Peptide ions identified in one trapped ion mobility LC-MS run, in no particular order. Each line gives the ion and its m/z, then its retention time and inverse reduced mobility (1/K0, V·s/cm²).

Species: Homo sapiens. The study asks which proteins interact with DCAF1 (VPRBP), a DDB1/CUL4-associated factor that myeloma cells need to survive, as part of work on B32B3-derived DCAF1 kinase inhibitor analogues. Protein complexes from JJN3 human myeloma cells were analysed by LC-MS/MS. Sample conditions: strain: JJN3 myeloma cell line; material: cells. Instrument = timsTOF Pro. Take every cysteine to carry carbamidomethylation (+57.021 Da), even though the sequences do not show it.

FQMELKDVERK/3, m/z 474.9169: 49.9 min, 1/K0 0.752
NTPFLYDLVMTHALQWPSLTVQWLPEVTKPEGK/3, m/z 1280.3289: 116.2 min, 1/K0 1.254
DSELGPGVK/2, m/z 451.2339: 37.2 min, 1/K0 0.771
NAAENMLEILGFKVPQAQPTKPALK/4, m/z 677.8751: 100.3 min, 1/K0 0.908
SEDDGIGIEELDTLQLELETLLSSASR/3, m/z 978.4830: 119.0 min, 1/K0 1.035
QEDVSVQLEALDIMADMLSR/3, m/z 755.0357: 118.0 min, 1/K0 1.023
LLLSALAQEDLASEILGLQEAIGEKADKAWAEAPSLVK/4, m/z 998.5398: 117.7 min, 1/K0 1.143
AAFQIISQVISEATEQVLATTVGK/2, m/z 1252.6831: 119.1 min, 1/K0 1.322
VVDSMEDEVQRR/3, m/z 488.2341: 42.0 min, 1/K0 0.777
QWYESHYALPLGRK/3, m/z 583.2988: 65.9 min, 1/K0 0.850
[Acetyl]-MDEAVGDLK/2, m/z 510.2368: 75.3 min, 1/K0 0.828
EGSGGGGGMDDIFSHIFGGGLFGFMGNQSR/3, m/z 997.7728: 116.6 min, 1/K0 1.018
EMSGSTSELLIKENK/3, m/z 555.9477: 51.8 min, 1/K0 0.846
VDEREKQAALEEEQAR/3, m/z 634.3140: 37.3 min, 1/K0 0.831
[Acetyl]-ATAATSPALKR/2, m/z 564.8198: 40.5 min, 1/K0 0.904
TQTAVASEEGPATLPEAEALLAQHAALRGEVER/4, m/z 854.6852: 92.9 min, 1/K0 1.035
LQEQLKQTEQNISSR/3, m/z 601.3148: 46.6 min, 1/K0 0.829
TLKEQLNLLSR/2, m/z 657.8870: 63.0 min, 1/K0 0.949
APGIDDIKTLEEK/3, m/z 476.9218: 64.5 min, 1/K0 0.768
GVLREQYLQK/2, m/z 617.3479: 48.0 min, 1/K0 0.909
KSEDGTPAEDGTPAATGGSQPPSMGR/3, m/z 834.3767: 45.4 min, 1/K0 0.901
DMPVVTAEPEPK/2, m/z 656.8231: 58.6 min, 1/K0 0.914